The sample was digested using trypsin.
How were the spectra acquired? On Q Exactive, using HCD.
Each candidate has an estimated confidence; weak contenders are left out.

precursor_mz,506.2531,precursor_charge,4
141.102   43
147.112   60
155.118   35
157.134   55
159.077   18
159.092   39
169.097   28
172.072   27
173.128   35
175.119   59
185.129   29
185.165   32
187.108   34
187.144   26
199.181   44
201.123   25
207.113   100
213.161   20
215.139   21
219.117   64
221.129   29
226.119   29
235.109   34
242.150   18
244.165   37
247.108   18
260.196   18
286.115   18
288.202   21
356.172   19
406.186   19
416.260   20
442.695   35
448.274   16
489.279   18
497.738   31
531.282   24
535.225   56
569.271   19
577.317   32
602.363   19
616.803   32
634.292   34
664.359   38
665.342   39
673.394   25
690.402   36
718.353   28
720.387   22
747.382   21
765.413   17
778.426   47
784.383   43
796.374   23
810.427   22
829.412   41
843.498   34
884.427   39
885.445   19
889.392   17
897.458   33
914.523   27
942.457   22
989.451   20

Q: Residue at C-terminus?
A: Residue: arginine (R).

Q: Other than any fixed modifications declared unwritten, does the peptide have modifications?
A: Yes. Modification(s): oxidation on M1 and carbamidomethylation on C16.

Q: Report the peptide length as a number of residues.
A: Residues: 18.

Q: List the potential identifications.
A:
* M[+15.9949]VLAGVGVEHEHLVEC[+57.0215]AR: confident

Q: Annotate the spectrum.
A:
219.117	a2
175.119	y1
535.225	y4
884.427	y7
634.292	y5
718.353	y12++
796.374	y14++
747.382	y6
406.186	y3
247.108	b2

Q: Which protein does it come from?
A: Mitochondrial-processing peptidase subunit alpha (Pmpca, P20069), residues 250 to 267.

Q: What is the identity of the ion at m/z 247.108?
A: m/z 247.108 is labelled b2, which refers to the first 2 residues (MV), charge 1+.

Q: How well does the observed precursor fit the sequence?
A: Calculated m/z 506.2528 implies an error of +0.5 ppm.